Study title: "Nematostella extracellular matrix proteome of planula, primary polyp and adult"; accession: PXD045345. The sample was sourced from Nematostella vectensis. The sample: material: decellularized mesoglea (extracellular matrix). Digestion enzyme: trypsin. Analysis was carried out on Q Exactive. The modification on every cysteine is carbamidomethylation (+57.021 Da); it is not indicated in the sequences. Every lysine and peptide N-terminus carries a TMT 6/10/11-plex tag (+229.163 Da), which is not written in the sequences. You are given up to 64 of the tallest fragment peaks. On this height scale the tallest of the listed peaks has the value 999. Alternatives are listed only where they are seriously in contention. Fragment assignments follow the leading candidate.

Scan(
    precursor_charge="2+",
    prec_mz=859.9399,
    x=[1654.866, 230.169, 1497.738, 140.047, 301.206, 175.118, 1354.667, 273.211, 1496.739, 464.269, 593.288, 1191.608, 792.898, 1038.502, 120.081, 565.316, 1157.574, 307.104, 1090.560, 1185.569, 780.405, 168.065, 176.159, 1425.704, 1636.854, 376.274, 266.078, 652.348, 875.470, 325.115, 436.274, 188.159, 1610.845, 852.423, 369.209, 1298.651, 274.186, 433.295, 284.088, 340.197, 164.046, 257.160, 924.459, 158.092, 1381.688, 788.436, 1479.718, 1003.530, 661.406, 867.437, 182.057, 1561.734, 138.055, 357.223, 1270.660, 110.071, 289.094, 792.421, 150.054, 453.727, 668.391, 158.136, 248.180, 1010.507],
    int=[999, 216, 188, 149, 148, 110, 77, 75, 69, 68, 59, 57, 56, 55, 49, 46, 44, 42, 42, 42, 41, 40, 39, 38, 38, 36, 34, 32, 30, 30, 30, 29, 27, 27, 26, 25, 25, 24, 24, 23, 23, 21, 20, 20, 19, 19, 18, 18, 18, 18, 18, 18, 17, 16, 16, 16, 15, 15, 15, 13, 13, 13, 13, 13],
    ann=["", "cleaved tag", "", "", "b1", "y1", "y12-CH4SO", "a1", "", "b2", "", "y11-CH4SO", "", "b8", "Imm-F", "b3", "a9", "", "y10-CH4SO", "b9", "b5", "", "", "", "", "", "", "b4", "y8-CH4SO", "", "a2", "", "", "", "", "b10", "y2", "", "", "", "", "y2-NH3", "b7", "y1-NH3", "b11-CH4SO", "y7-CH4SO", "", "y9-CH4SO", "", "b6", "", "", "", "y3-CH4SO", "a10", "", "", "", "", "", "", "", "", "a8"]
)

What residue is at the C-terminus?
That is arginine (R).

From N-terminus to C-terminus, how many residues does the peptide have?
A total of 13 residues.

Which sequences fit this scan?
AYTSQSGNFLM(ox)VR
Estimated confidence: 0.99
Next best: none close

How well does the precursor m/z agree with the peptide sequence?
Computed m/z 859.9403, giving -0.5 ppm error.

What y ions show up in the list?
y1 and y2.

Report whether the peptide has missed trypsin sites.
None present.